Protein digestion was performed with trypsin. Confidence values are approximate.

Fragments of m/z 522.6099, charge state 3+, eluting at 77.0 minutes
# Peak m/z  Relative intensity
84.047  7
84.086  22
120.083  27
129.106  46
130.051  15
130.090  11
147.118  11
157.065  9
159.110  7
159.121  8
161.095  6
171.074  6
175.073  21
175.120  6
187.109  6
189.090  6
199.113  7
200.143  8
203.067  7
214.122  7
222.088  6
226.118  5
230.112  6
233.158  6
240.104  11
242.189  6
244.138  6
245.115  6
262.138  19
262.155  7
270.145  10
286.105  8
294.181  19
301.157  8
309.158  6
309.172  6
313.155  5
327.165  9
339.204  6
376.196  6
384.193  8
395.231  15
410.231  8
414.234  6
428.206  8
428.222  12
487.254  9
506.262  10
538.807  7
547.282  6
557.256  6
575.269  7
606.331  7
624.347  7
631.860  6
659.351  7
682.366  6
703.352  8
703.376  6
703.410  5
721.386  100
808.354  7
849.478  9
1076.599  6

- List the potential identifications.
  DSTSVNLKPTQTFK (secure, 99%)

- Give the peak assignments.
  294.181 → y2
395.231 → y3
624.347 → y5
721.386 → y6
849.478 → y7
1076.599 → y9
538.807 → y9^2
631.860 → y11^2
203.067 → b2
506.262 → y4-NH3
606.331 → y5-H2O
703.376 → y6-H2O
286.105 → b3-H2O
175.073 → a2
309.158 → internal-PTQ-H2O
327.165 → internal-PTQ
414.234 → internal-SVNL
120.083 → F immonium